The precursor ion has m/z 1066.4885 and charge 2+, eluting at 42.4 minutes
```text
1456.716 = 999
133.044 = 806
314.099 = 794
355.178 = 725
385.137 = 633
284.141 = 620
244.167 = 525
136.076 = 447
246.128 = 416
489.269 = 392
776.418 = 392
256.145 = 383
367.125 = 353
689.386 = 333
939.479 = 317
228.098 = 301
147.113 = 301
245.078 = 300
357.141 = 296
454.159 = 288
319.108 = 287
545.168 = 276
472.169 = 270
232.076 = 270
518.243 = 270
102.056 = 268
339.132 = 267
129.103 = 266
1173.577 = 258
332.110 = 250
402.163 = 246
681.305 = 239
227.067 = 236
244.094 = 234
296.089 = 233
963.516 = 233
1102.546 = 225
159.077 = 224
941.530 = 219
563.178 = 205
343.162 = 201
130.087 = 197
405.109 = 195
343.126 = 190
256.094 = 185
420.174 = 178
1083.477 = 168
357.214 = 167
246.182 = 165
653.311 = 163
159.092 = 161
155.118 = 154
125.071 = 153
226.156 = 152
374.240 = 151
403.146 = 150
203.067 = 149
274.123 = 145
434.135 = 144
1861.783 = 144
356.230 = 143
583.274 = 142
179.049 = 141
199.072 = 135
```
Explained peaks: y1 (147.113), y2 (246.182), y3 (374.240), y4 (489.269), y6 (689.386), y7 (776.418), y8 (939.479), y9 (1102.546), y10 (1173.577), y12 (1456.716), b2 (245.078), b3 (332.110), b4 (403.146), b5 (563.178), y1-H2O (129.103), y1-NH3 (130.087), y3-H2O (356.230), y3-NH3 (357.214), b2-H2O (227.067), b3-H2O (314.099), b4-H2O (385.137), b5-H2O (545.168), a1 (102.056), int(SA) (159.077), int(DS) (203.067), int(AC[+57.0215]) (232.076), int(DQ) (244.094), int(C[+57.0215]I-CO) (246.128), int(PW-CO) (256.145), int(C[+57.0215]I) (274.123), int(PW) (284.141), int(SAC[+57.0215]) (319.108), int(VDQ) (343.162), int(PWA) (355.178), int(DSAC[+57.0215]) (434.135), int(PWAY) (518.243), int(PWAYY) (681.305), imm. C(cam) (133.044), imm. Y (136.076), imm. W (159.092)
Top hit: EDSAC[+57.0215]IPWAYYSTVDQVK
Conf.: firm, 99%
Modified residues: carbamidomethylation on C5; Error: +2.6 ppm; Cleavages seen: 14 of 17; Protein match: Ceruloplasmin (CP, F6PQ46); Species: Equus caballus

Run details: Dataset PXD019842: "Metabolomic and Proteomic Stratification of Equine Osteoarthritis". In terms of species, the sample is from Equus caballus. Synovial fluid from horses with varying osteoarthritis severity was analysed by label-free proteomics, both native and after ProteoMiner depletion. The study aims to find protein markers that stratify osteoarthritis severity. Recorded for this sample: material: synovial fluid; extract: native (no depletion). The proteins underwent trypsin digestion. MS instrument: Q Exactive.